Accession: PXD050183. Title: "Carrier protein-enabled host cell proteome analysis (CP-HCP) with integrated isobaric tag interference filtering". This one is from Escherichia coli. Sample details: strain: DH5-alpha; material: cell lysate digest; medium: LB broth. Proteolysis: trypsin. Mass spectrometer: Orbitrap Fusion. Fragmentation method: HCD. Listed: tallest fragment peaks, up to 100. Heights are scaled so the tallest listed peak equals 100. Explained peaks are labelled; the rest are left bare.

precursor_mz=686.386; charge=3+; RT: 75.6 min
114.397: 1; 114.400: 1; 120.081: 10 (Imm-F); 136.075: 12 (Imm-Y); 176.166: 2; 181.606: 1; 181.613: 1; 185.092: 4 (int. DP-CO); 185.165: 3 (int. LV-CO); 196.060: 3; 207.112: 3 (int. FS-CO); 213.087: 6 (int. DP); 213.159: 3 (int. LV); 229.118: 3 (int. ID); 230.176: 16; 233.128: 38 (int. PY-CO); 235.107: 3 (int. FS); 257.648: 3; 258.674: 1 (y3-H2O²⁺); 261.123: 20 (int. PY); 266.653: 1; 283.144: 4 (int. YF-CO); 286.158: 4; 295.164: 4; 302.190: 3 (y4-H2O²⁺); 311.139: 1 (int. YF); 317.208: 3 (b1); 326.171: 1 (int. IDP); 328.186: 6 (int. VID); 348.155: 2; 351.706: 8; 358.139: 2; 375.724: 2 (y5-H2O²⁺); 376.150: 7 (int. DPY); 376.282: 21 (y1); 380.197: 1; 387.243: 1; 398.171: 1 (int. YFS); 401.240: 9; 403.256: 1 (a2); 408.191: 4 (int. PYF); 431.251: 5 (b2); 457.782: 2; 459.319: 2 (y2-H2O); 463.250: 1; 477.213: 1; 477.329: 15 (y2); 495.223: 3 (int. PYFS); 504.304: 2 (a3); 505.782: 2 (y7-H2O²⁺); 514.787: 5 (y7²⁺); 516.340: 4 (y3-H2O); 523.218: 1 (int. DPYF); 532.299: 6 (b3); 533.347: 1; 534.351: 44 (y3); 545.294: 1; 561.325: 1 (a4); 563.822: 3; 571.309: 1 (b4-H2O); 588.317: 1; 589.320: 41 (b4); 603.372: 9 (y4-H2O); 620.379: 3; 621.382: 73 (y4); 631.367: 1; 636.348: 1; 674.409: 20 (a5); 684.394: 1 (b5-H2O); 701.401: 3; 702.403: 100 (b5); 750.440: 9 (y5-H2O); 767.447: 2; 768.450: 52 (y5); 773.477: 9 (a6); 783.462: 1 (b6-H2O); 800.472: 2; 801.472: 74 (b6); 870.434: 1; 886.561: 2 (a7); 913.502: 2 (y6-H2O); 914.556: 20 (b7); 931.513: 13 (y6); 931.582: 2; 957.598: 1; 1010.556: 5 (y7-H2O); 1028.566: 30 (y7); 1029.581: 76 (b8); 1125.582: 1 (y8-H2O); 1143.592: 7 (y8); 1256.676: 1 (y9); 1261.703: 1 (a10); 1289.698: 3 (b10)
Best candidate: [TMT6plex]-SNTGLVIDPYFSGTK[TMT6plex] 0.99
Modified residues: a TMT 6/10/11-plex tag on the N-terminus and a TMT 6/10/11-plex tag on K15 | Explained intensity: 90% | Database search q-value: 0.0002 | Source protein: Glycerol kinase (glpK, P0A6F4) | Residues: 127-141 | Protein's organism: Escherichia coli | Stretches of unproven order: none